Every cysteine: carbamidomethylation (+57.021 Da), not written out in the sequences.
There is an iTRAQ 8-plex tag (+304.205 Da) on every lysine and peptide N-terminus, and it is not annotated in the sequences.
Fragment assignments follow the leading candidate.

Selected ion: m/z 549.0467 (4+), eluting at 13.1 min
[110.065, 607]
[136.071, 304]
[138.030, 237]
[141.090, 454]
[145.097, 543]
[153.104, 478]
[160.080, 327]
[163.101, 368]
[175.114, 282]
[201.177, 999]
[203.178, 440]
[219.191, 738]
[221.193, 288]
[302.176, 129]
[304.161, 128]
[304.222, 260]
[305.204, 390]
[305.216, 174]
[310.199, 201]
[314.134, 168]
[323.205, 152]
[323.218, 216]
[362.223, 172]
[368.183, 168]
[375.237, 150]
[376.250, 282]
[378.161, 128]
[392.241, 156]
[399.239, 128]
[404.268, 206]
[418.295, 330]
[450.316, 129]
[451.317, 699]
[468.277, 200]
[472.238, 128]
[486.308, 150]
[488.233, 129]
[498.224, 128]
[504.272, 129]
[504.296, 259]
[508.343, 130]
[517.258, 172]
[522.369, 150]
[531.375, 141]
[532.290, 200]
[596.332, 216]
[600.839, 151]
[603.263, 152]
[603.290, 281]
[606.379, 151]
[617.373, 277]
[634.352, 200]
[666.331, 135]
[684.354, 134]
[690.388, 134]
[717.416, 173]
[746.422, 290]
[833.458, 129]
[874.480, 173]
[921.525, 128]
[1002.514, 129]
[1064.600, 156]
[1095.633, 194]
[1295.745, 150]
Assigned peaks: y3+ (375.24), y4+ (504.27), y5+ (617.37), y7+ (874.48), y8+ (1002.51), b1+ (418.30), b2+ (531.38), b4++ (399.24), b6++ (532.29), b7++ (596.33)
Proposed peptides:
* ILHEHEQQQEIELSR (very likely)
Modifications: only the fixed ones | Backbone bonds with an ion: 9 of 14 | Organism: Arachis hypogaea | Observed mass: 2192.158 Da | Order not fixed by the main ion series: H3-E4, H5-E6, Q9-E10, L13-R15

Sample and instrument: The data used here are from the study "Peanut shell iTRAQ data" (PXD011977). The sample was obtained from Arachis hypogaea. Conditions of this sample: run type: fraction series; material: shell; extract: high-pH reversed-phase peptide fraction; itraq channels: mixed treatment conditions. Protease: trypsin. The instrument in this experiment was TripleTOF 5600.